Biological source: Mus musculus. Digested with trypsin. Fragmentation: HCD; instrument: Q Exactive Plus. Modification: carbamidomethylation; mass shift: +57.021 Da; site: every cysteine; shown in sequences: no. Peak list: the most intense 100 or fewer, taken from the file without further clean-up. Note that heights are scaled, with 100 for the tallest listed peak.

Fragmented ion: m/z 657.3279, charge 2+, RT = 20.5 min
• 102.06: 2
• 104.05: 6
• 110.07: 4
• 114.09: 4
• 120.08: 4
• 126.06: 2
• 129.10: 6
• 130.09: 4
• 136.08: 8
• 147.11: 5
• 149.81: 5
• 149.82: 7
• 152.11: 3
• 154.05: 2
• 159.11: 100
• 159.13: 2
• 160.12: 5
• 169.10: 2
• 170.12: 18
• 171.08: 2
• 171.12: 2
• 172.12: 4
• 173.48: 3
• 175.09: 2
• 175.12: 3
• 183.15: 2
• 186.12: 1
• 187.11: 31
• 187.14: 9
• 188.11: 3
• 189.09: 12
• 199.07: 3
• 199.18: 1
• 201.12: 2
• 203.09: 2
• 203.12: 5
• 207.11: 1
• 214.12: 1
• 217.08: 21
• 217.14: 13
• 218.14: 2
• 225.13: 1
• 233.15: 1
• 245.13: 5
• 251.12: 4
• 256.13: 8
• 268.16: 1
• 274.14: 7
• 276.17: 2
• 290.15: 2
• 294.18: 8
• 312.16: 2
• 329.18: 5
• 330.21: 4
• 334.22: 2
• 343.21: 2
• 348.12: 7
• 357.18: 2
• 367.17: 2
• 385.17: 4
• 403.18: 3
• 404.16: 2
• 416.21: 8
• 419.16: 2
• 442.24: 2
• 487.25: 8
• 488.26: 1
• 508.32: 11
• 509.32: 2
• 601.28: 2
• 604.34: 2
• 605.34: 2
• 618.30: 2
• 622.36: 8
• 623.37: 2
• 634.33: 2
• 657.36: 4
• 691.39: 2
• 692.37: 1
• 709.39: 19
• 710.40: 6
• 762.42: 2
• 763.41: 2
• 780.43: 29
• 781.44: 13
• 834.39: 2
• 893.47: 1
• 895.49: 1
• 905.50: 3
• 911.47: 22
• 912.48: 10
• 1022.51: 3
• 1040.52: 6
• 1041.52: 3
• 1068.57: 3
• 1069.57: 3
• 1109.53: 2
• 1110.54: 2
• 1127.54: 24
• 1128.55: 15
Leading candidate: SVSEMASNK(hib)FK, probability 90%
Modified residues: hydroxyisobutyrylation on K9
Formula: C56H92N14O20S
Theoretical neutral mass: 1312.6333 Da
Precursor mass error: +6.0 ppm
Bonds covered: 9 of 10
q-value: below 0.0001
Measured neutral mass: 1312.641 Da
Interpreted peaks:
102.06 → imm. E
104.05 → imm. M
120.08 → imm. F
129.10 → y1-H2O
130.09 → y1-NH3
147.11 → y1
159.11 → a2
160.12 → a2 iso1
169.10 → b2-H2O
175.09 → internal MA-CO
187.11 → b2
188.11 → b2 iso1
189.09 → internal SE-CO
199.07 → internal SE-H2O
203.09 → internal MA
217.08 → internal SE
256.13 → b3-H2O
274.14 → b3
276.17 → y2-H2O
294.18 → y2
329.18 → internal NK(hib)
348.12 → internal SEM
385.17 → b4-H2O
403.18 → b4
404.16 → internal MASN
416.21 → internal SNK(hib)
419.16 → internal SEMA
487.25 → internal ASNK(hib)
488.26 → internal ASNK(hib) iso1
508.32 → y3
509.32 → y3 iso1
604.34 → y4-H2O
622.36 → y4
623.37 → y4 iso1
691.39 → y5-H2O
692.37 → y5-NH3
709.39 → y5
710.40 → y5 iso1
762.42 → y6-H2O
763.41 → y6-NH3
780.43 → y6
781.44 → y6 iso1
911.47 → y7
912.48 → y7 iso1
1022.51 → y8-H2O
1040.52 → y8
1041.52 → y8 iso1
1109.53 → y9-H2O
1127.54 → y9
1128.55 → y9 iso1